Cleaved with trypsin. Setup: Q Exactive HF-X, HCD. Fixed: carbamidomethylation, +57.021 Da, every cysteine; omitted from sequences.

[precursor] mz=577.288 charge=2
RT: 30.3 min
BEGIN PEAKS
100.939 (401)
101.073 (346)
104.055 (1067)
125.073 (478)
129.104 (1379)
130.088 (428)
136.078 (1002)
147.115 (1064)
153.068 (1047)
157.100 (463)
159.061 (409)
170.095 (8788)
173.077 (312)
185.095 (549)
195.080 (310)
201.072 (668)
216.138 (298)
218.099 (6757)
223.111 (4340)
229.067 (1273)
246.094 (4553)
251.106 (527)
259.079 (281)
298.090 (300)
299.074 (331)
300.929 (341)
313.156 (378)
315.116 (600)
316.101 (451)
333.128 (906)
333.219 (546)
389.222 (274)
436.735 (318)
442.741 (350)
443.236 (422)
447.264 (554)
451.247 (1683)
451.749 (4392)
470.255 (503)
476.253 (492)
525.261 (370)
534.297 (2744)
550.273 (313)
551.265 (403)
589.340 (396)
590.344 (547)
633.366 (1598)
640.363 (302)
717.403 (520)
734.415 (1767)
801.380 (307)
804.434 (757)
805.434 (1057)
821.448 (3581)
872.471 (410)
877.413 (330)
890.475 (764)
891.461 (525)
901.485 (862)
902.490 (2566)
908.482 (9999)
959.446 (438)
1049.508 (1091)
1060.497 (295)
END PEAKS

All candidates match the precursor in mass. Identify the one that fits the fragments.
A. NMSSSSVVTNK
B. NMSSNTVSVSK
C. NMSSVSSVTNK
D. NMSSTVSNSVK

NMSSTVSNSVK (D). In terms of matched b and y ions, the counts are 6 for A, 7 for B, 6 for C and 10 for D.

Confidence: almost certain
Marked peaks:
| m/z | ion |
|---|---|
| 104.06 | immonium M |
| 129.10 | y1-H2O |
| 130.09 | y1-NH3 |
| 147.12 | y1 |
| 218.10 | a2 |
| 229.07 | b2-NH3 |
| 246.09 | b2 |
| 315.12 | b3-H2O |
| 316.10 | b3-NH3 |
| 333.13 | b3 |
| 333.22 | y3 |
| 447.26 | y4 |
| 534.30 | y5 |
| 633.37 | y6 |
| 734.42 | y7 |
| 821.45 | y8 |
| 890.48 | y9-H2O |
| 891.46 | y9-NH3 |
| 908.48 | y9 |